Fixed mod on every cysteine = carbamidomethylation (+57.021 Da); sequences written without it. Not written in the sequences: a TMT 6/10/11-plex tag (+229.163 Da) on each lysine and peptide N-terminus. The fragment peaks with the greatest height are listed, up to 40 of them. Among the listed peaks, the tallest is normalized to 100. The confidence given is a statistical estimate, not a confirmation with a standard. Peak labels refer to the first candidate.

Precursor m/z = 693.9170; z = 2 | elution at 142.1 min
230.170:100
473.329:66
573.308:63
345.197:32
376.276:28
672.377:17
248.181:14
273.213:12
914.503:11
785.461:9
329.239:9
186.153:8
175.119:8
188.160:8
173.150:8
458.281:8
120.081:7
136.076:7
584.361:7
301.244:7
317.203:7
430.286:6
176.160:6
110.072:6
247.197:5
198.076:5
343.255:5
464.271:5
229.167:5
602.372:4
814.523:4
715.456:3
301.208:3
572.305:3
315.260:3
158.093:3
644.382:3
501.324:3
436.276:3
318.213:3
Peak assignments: 376.276: y1 +K, 473.329: y2 +P, 602.372: y3 +E, 715.456: y4 +L, 814.523: y5 +V, 345.197: b1 +D, 458.281: b2 +L, 573.308: b3 +D, 672.377: b4 +V, 785.461: b5 +L, 914.503: b6 +E, 584.361: y3-H2O, 317.203: a1, 430.286: a2, 644.382: a4, 230.170: tag ion
Peptide: DLDVLEPK
Certainty: 99%
Mods: only the fixed ones
Elemental formula: C57[13C]8H109N11[15N]2O19
Calculated mass: 1385.8172 Da
Intensity explained: 72%
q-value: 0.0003
Precursor neutral mass: 1385.819 Da

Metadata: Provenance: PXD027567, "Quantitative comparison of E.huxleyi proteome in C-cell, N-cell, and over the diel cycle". The sample originates from Emiliania huxleyi. The protein sample was treated with trypsin for digestion. Spectra were acquired by HCD fragmentation; the instrument was Q Exactive HF.